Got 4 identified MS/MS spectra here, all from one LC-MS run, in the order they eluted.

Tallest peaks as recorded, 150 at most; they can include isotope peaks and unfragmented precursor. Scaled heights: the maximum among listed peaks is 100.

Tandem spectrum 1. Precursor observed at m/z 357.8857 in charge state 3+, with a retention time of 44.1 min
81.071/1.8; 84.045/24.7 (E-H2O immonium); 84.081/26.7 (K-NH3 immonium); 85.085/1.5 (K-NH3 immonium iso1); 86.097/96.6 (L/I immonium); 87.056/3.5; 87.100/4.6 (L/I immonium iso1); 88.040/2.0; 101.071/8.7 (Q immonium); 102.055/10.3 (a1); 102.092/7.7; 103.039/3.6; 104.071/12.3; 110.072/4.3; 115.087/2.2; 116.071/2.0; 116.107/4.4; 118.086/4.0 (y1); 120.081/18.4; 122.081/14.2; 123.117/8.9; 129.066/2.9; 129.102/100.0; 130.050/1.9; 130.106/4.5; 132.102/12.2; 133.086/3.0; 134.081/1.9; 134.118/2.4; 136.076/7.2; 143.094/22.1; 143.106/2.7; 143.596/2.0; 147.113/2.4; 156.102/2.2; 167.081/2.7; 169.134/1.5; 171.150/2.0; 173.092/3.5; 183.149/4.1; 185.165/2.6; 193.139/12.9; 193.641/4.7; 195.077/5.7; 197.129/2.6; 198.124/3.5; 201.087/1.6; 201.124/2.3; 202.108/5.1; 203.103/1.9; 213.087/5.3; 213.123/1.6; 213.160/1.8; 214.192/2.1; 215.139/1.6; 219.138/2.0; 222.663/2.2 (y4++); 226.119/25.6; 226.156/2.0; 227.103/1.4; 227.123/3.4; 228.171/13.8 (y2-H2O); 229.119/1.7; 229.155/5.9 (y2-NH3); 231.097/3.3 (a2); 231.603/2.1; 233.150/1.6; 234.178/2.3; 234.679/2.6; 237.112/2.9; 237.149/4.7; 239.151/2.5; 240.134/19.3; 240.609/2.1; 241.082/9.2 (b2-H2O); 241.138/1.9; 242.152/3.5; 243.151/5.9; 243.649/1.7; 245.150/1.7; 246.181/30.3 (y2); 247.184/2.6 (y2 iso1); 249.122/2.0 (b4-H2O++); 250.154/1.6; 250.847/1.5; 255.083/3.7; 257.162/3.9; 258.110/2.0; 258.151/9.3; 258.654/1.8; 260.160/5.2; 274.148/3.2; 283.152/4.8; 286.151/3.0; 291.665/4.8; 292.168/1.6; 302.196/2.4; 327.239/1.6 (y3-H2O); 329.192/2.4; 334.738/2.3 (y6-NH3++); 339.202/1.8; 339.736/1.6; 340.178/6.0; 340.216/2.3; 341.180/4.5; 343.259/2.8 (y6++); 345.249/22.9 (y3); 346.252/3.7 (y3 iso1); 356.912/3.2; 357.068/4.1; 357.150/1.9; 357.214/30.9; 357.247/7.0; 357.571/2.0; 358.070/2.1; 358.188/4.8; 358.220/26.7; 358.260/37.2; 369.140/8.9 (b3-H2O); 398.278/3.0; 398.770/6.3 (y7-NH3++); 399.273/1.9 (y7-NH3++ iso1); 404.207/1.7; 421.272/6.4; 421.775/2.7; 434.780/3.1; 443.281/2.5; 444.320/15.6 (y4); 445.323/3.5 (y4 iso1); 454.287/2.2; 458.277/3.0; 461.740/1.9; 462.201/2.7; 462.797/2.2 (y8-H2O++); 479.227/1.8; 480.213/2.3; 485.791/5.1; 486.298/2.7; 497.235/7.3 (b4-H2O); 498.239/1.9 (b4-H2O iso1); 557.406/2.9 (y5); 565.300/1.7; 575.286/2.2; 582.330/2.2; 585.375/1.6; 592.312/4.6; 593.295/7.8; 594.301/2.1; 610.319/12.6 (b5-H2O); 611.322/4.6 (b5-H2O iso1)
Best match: EEQKIVVKV (0.99)
Share of listed intensity explained: 34% | Species: Homo sapiens | Observed mass: 1070.635 Da

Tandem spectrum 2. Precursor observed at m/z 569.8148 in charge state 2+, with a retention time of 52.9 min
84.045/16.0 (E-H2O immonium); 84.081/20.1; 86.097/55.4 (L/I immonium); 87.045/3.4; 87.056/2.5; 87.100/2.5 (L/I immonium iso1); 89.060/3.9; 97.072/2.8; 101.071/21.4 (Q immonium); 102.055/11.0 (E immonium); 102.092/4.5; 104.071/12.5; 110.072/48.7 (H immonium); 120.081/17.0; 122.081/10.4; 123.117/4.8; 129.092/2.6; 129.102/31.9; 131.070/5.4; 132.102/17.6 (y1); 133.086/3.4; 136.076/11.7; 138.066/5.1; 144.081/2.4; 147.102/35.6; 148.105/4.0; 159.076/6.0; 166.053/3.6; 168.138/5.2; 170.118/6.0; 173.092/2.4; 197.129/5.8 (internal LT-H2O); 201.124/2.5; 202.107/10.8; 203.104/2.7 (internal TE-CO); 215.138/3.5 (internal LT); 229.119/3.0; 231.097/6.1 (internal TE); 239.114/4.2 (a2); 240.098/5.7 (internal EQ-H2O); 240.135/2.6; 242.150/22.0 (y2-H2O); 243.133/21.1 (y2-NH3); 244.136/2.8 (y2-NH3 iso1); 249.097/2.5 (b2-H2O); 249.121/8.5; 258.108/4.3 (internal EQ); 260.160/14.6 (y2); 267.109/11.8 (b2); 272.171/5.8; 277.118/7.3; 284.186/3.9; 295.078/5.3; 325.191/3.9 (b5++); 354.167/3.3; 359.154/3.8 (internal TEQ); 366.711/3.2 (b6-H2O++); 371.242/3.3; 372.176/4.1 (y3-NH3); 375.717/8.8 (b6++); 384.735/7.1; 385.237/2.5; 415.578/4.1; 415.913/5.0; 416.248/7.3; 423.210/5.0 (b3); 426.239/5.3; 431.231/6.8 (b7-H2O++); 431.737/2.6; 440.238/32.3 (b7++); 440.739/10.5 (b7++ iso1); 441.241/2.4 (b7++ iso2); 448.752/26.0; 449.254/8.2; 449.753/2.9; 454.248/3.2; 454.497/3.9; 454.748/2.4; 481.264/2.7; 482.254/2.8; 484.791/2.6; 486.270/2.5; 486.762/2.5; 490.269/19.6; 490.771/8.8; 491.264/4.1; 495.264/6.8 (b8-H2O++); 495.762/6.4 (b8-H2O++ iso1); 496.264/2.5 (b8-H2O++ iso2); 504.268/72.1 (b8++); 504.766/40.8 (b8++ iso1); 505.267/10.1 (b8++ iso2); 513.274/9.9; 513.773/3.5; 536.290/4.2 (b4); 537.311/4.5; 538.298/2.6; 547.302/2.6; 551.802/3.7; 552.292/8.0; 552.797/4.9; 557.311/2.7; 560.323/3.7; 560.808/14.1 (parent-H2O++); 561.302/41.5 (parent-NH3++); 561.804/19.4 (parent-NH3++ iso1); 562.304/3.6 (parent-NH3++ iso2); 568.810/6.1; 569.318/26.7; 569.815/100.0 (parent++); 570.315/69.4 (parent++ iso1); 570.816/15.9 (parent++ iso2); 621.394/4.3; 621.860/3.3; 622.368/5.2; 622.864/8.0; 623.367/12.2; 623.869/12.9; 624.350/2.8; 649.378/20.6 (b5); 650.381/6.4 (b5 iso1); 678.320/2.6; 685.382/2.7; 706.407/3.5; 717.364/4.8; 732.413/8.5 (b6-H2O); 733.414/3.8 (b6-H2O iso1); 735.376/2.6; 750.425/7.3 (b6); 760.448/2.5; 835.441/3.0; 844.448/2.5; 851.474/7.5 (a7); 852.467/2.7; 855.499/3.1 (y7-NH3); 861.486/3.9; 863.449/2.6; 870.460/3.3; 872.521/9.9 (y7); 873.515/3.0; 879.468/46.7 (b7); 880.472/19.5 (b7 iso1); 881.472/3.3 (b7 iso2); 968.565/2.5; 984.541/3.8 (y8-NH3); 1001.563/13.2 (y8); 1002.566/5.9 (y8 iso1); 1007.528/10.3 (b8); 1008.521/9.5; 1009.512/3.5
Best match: HERLLTEQL (0.99)
Share of listed intensity explained: 62% | Species: Homo sapiens | Observed mass: 1137.615 Da

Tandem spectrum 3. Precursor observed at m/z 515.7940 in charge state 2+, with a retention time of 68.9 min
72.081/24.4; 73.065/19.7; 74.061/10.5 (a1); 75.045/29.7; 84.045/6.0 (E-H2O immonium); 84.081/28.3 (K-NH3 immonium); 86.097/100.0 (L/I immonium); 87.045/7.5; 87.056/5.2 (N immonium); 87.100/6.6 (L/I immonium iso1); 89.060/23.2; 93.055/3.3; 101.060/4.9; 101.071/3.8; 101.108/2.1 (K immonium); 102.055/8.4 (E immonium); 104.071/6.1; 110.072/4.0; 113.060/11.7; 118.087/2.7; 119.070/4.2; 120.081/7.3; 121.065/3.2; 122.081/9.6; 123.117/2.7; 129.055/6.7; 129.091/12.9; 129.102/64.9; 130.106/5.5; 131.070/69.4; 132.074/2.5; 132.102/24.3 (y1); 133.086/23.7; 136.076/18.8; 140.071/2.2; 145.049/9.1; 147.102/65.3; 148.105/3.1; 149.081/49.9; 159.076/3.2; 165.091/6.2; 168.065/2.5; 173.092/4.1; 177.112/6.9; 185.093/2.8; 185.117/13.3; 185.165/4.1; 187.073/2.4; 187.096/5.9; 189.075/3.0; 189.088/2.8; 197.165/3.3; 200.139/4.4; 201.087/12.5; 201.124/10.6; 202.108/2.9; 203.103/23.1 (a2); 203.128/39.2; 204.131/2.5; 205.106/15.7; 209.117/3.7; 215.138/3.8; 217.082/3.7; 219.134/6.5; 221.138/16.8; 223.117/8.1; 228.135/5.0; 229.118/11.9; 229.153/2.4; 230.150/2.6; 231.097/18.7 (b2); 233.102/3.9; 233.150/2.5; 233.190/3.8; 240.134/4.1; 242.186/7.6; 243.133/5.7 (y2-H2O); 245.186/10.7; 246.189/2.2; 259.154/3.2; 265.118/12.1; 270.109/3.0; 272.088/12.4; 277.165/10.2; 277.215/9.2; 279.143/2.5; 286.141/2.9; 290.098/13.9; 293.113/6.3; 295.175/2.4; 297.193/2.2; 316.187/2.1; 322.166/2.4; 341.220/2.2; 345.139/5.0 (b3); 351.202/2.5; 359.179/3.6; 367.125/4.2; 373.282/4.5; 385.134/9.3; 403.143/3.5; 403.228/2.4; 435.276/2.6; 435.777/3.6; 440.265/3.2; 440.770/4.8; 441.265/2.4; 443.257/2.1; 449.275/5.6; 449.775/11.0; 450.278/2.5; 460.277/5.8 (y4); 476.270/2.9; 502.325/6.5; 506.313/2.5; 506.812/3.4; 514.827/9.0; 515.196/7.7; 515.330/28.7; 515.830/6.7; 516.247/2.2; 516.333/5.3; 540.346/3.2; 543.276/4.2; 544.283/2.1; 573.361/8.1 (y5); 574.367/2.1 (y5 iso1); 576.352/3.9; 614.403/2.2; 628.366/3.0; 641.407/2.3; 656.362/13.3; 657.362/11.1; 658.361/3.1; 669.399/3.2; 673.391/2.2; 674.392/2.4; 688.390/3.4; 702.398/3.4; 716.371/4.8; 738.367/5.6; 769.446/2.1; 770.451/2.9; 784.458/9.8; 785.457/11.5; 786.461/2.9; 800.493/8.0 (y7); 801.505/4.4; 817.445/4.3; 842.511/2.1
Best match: TENILKAEL (0.95)
Share of listed intensity explained: 20% | Species: Homo sapiens | Observed mass: 1029.573 Da
Likely co-fragmented peptide: KEGDIIKIL, charge 2, m/z 514.82; its peaks: 245.186 = y2, 373.282 = y3, 543.276 = b5, 656.362 = b6, 784.458 = b7

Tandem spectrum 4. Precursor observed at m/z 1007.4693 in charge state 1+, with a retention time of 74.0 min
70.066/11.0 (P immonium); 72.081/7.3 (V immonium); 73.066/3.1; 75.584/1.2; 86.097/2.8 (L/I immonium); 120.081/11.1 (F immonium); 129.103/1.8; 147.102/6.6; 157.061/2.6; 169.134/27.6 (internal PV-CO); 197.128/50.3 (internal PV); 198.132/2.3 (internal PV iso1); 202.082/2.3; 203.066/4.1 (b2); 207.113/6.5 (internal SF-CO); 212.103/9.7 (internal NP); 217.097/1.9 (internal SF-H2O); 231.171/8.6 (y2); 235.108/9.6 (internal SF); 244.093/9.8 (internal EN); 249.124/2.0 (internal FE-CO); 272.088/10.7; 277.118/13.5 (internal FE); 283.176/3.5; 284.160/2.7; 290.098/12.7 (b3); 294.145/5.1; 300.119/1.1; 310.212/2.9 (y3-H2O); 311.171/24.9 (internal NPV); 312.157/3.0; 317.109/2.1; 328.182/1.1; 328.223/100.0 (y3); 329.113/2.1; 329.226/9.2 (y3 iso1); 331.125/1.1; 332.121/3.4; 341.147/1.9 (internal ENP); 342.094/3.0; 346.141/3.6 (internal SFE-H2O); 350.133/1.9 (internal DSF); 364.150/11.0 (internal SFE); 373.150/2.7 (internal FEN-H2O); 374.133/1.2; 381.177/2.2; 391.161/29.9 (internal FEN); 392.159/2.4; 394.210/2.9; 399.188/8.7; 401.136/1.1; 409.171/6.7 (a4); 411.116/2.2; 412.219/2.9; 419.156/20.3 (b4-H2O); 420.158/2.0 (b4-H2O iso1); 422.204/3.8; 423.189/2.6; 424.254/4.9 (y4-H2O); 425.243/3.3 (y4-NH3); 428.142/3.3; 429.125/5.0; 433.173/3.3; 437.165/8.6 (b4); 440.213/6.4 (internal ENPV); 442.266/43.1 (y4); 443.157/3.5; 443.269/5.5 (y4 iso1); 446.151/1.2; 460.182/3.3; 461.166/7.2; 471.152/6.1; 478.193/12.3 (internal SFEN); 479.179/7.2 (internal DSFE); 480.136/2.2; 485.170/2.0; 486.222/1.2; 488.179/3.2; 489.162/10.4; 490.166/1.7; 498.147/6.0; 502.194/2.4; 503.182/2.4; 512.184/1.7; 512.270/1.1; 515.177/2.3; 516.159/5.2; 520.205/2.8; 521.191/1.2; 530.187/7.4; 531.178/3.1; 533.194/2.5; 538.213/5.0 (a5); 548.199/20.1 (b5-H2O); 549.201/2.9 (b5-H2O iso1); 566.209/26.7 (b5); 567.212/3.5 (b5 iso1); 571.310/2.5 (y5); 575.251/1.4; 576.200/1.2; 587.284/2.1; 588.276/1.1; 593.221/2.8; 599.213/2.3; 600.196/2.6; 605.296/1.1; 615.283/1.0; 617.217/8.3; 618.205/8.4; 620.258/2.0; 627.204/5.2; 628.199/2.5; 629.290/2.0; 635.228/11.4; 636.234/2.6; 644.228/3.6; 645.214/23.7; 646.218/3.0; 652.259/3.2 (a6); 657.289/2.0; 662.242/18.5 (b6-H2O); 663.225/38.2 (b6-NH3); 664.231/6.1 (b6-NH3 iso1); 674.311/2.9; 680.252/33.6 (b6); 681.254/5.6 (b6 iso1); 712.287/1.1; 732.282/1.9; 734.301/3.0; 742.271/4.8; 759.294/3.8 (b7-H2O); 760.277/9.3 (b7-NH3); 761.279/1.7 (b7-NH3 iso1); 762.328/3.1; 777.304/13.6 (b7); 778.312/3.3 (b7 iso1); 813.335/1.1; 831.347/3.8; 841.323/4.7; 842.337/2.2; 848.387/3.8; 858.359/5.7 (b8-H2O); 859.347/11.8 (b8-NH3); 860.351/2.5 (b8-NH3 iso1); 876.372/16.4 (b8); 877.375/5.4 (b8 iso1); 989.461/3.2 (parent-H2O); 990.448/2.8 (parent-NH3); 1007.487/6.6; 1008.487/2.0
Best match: SDSFENPVL (0.99)
Share of listed intensity explained: 71% | Species: Homo sapiens | Observed mass: 1006.462 Da

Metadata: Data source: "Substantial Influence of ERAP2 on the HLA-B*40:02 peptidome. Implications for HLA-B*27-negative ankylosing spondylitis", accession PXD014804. The origin of the sample is Homo sapiens. Experimental condition: strain: HMy2.C1R transfected with HLA-B*40:02; material: B lymphoblastoid cells; extract: HLA class I-bound peptides (W6/32 immunoaffinity, acid elution). The workflow contained no protease digestion step. Recorded with HCD fragmentation (instrument: Q Exactive).